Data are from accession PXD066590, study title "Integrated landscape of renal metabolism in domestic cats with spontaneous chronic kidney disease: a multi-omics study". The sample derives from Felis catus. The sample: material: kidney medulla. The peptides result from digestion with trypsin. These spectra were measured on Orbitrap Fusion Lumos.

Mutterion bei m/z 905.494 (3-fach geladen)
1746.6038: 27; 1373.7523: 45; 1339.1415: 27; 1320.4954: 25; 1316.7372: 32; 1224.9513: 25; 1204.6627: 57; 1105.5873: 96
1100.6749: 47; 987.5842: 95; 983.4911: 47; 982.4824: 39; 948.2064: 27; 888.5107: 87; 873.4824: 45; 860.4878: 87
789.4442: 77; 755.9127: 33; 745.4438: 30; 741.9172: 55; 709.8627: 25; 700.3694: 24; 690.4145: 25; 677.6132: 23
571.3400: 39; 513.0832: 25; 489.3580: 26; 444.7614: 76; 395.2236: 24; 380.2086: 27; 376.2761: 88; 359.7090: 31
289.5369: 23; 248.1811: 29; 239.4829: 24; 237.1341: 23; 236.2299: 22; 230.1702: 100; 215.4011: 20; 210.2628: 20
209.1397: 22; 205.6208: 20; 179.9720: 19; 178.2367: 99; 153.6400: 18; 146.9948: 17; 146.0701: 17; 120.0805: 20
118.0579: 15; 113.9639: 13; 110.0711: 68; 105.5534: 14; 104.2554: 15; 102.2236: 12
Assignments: 110.0711 (imm H), 120.0805 (imm F), 209.1397 (HV-CO internal), 230.1702 (whole tag), 237.1341 (HV internal), 376.2761 (y1+), 489.3580 (y2+), 571.3400 (b4+), 755.9127 (b13++), 789.4442 (b6+), 860.4878 (y6+), 888.5107 (b7+), 987.5842 (b8+), 1100.6749 (b9+), 1105.5873 (y9+), 1204.6627 (y10+), 1316.7372 (b11+), 1373.7523 (b12+)
Candidate: [TMT6plex]-GAVNFAVVITDGHVTGSPC[Carbamidomethyl]GGIK[TMT6plex] (0.99)
Molecular formula: C114[13C]8H198N30[15N]2O35S
Matched intensity: 50%
Bonds covered: 12 of 22
From protein: VWFA domain-containing protein (COL6A2, A0ABI8AFK9)
Position in protein: 156-178
Residues the ladder does not order: G1-N4, F5-A6, T10-D11, T15-S17, P18-G21